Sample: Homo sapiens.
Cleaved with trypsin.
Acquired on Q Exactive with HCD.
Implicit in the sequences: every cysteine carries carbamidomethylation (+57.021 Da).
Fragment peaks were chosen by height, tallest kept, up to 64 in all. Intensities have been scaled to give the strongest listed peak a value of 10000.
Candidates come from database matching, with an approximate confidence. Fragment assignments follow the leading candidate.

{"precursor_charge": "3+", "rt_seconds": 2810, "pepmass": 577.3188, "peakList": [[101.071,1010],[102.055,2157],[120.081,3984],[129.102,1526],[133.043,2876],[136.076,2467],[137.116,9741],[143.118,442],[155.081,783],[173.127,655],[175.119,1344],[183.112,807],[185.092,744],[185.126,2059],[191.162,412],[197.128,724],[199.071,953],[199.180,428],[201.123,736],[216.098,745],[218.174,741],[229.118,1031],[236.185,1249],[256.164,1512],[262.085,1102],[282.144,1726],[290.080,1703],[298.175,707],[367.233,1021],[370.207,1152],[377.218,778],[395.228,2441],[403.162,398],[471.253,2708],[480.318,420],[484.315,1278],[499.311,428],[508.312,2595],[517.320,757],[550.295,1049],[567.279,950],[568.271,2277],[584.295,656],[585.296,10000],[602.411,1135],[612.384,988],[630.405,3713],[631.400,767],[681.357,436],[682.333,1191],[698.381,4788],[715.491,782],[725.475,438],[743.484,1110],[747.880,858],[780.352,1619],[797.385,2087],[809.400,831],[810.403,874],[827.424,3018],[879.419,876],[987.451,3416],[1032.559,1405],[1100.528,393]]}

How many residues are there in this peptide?
Its length is 15 residues.

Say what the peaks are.
185.126 y(1), 256.164 y(2), 370.207 y(3), 471.253 y(4), 585.296 y(5), 698.381 y(6), 827.424 y(7), 987.451 y(8), 1100.528 y(9), 747.880 y(13)++, 236.185 b(2), 517.320 b(5), 630.405 b(6), 743.484 b(7), 1032.559 b(9), 567.279 y(5)-H2O, 568.271 y(5)-NH3, 681.357 y(6)-NH3, 810.403 y(7)-NH3, 218.174 b(2)-H2O, 499.311 b(5)-H2O, 725.475 b(7)-H2O, 602.411 a(6), 715.491 a(7), 173.127 int(SL-CO), 183.112 int(SL-H2O), 185.092 int(PS), 197.128 int(VP), 201.123 int(SL), 216.098 int(NT), 262.085 int(CE-CO), 282.144 int(PPS), 290.080 int(CE), 298.175 int(PSL), 395.228 int(PPSL), 403.162 int(LCE), 508.312 int(PPSLL), 102.055 Imm-E, 133.043 Imm-C(cam)

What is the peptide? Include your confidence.
K(+8.01)VPPSLLCEINTNAR(+10.01) [firm]

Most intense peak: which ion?
Ion: y(5). m/z: 585.296. Corresponds to the last 5 residues (NTNAR), charge 1+.